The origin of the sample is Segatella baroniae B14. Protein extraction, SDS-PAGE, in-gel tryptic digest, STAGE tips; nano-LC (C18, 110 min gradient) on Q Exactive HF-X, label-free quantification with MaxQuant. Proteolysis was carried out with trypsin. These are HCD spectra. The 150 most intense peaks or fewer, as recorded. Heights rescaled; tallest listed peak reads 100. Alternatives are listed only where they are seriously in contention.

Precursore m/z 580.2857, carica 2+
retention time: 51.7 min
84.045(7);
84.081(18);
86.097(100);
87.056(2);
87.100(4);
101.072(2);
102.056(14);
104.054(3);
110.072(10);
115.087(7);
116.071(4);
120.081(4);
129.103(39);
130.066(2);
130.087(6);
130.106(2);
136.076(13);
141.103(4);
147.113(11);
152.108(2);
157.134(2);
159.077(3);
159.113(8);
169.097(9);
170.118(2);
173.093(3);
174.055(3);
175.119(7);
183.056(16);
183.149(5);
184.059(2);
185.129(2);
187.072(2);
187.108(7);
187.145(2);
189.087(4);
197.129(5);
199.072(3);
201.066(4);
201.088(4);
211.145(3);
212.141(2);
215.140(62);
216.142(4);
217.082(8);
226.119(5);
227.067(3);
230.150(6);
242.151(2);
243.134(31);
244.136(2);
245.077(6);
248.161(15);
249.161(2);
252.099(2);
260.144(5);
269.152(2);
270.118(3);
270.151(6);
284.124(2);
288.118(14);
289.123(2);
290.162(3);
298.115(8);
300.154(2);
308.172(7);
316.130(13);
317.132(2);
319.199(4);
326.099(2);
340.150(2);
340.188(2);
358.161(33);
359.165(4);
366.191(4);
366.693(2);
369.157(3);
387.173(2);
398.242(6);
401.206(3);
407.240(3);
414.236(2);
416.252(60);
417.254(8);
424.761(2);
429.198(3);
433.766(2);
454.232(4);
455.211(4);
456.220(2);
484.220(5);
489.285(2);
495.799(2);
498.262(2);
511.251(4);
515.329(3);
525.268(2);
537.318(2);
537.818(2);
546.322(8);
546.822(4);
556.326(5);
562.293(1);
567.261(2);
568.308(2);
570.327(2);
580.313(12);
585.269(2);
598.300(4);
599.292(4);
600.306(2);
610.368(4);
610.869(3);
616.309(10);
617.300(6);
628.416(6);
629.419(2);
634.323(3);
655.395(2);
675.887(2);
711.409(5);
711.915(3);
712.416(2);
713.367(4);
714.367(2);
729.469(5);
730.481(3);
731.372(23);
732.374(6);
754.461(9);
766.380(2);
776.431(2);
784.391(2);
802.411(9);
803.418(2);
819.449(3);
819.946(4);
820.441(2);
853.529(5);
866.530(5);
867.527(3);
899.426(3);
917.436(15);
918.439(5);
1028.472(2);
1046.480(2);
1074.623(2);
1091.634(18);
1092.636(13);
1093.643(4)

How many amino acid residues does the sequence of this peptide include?
10 residues.

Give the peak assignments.
* 84.05 = imm(E-H2O)
* 84.08 = imm(K-NH3)
* 86.10 = imm(L/I)
* 87.10 = imm(L/I) iso1
* 102.06 = imm(E)
* 129.10 = y1-H2O
* 130.09 = y1-NH3
* 130.11 = y1-H2O iso1
* 141.10 = internal-AP-CO
* 147.11 = y1
* 159.08 = internal-DA-CO
* 169.10 = internal-AP
* 173.09 = internal-AT
* 187.07 = internal-DA
* 215.14 = a2
* 216.14 = a2 iso1
* 217.08 = internal-ED-CO
* 227.07 = internal-ED-H2O
* 230.15 = y2-H2O
* 243.13 = b2
* 244.14 = b2 iso1
* 245.08 = internal-ED
* 248.16 = y2
* 249.16 = y2 iso1
* 284.12 = internal-DAP
* 316.13 = internal-PW[Dioxidation]
* 317.13 = internal-PW[Dioxidation] iso1
* 319.20 = y3
* 340.15 = b3-H2O
* 358.16 = b3
* 359.17 = b3 iso1
* 366.19 = y6(2+)
* 366.69 = y6(2+) iso1
* 398.24 = y4-H2O
* 401.21 = a4
* 416.25 = y4
* 417.25 = y4 iso1
* 429.20 = b4
* 484.22 = internal-APW[Dioxidation]P
* 585.27 = internal-PW[Dioxidation]PAT
* 616.31 = y5-H2O
* 617.30 = y5-NH3
* 634.32 = y5
* 713.37 = y6-H2O
* 714.37 = y6-H2O iso1
* 731.37 = y6
* 732.37 = y6 iso1
* 802.41 = y7
* 803.42 = y7 iso1
* 899.43 = y8-H2O
* 917.44 = y8
* 918.44 = y8 iso1
* 1028.47 = y9-H2O
* 1046.48 = y9

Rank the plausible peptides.
LEDAPW[Dioxidation]PATK
Estimated probability: 90%

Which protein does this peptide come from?
DUF2795 domain-containing protein (PBR_2310, D8DU45), residues 11 to 20.

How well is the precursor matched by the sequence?
The deviation from the calculated m/z of 580.2851 is +1.0 ppm.

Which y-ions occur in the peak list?
y1, y2, y3, y4, y5, y6, y7, y8 and y9.